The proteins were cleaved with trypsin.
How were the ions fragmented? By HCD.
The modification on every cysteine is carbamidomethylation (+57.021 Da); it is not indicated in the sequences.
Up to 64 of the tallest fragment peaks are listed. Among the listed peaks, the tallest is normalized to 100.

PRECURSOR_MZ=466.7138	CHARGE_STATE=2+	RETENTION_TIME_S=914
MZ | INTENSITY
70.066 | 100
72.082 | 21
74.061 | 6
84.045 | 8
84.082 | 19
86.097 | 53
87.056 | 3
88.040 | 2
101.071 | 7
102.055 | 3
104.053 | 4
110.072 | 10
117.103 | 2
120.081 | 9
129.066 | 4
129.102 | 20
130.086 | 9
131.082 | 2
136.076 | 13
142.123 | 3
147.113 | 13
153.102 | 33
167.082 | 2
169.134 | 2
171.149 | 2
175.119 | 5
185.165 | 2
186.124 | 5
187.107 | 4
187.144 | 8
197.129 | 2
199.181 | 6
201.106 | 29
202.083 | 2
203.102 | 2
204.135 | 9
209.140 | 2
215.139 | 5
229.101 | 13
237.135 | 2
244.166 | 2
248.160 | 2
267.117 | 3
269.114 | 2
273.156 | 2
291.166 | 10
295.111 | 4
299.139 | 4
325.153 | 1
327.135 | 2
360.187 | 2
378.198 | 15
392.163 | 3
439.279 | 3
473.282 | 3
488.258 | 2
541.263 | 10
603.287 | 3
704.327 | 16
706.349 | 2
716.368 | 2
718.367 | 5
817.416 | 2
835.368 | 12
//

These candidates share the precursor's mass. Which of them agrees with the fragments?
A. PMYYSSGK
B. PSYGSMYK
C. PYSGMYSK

Answer: A

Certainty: high, 99%
Fragment assignments: imm. P 70.066, a2 201.106, y1-18 129.102, imm. K-17 84.082, y6 704.327, y4 378.198, y1 147.113, imm. Y 136.076, b2 229.101, y7 835.368, y3 291.166, y5 541.263, y2 204.135, y1-17 130.086, y2-18 186.124, int(MY) 295.111, y2-17 187.107, int(YY-28) 299.139, imm. M 104.053, int(MY-28) 267.117, b3 392.163, y3-18 273.156, int(YY) 327.135, y4-18 360.187